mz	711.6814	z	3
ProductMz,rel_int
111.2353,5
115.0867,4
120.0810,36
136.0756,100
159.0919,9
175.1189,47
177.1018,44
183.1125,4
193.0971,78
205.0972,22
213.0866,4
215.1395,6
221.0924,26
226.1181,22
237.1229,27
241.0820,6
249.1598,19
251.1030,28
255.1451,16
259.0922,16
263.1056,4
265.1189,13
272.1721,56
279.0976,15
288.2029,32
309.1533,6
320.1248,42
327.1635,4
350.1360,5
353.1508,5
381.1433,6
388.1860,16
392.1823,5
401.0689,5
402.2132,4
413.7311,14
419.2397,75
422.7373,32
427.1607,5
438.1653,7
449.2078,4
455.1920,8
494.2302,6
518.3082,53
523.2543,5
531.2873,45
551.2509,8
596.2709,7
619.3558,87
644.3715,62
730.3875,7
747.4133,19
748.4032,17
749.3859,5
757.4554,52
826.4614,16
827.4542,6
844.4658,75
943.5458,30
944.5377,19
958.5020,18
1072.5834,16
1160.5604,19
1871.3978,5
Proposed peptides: {"GFDYLLTYSDNPQTVFPR": "99%"}
Modified residues: none | Chemical formula: C99H141N23O30 | Calculated monoisotopic mass: 2132.0215 Da | Mass error: +0.4 ppm | Explained intensity: 63% | Backbone bonds with an ion: 12 of 17 | From protein: StAR-related lipid transfer protein 7, mitochondrial (STARD7, Q9NQZ5) | Location: 283-300 | Protein's organism: Homo sapiens | Precursor neutral mass: 2132.022 Da | Order not shown by the fragments: G1-F2, Y4-L5, L6-Y8, S9-D10
What each peak is: 136.0756 is immonium Y; 619.3558 is y5; 419.2397 is y3; 844.4658 is y7; 272.1721 is y2; 518.3082 is y4; 175.1189 is y1; 177.1018 is a2; 320.1248 is b3; 120.0810 is immonium F; 422.7373 is y7++; 251.1030 is int. YS; 237.1229 is int. TY-CO; 226.1181 is int. PQ; 205.0972 is b2; 1160.5604 is y10; 747.4133 is y6; 958.5020 is y8; 826.4614 is y7-H2O; 255.1451 is y2-NH3; 279.0976 is int. DY; 413.7311 is y7-H2O++; 265.1189 is int. TY; 730.3875 is y6-NH3; 596.2709 is b5; 309.1533 is int. PQT-H2O; 215.1395 is int. LT; 392.1823 is int. DYL; 327.1635 is int. PQT; 402.2132 is y3-NH3

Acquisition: Organism: Homo sapiens. Fragmentation was done with HCD.